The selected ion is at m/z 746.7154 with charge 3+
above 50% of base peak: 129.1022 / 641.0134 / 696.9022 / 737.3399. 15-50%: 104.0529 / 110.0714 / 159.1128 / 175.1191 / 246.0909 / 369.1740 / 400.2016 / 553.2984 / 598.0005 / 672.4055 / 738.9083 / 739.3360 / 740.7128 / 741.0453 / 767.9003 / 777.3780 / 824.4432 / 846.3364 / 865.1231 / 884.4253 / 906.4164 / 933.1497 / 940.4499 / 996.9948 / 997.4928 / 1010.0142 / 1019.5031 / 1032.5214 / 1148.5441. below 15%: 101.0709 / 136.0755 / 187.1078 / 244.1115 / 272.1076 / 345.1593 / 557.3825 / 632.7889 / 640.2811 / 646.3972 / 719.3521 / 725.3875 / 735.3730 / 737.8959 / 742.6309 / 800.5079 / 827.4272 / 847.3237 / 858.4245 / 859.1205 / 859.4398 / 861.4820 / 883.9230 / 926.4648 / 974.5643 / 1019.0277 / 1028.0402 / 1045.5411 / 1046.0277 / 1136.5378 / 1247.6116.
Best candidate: MADEQRDYVRISQSSLIAR
Confidence in the match: 0.90
Modifications: none; Chemical formula: C93H156N30O32S; Matched intensity: 35%; Backbone bonds with an ion: 9 of 18; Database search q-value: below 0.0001; Measured neutral mass: 2237.124 Da; Residues whose order the peaks leave open: M1-D3, E4-D7, Y8-R10, S12-Q13
What each peak is: [(175.12, "y1"), (646.40, "y6"), (861.48, "y8"), (974.56, "y9"), (696.90, "y12^2+"), (641.01, "y16^3+"), (846.34, "b7"), (632.79, "b10^2+"), (883.92, "b15^2+"), (940.45, "b16^2+"), (996.99, "b17^2+"), (1032.52, "b18^2+"), (1010.01, "y17-NH3^2+"), (1045.54, "y18-NH3^2+"), (740.71, "precursor-H2O^3+"), (741.05, "precursor-NH3^3+"), (101.07, "imm. Q"), (104.05, "imm. M"), (136.08, "imm. Y"), (884.43, "b15^2+ iso1"), (997.49, "b17^2+ iso1")]

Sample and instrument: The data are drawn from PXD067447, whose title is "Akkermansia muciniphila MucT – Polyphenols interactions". Organism: Akkermansia muciniphila ATCC BAA-835. Digestion of the proteins employed trypsin. How were the spectra acquired? On Orbitrap Exploris 480, using HCD.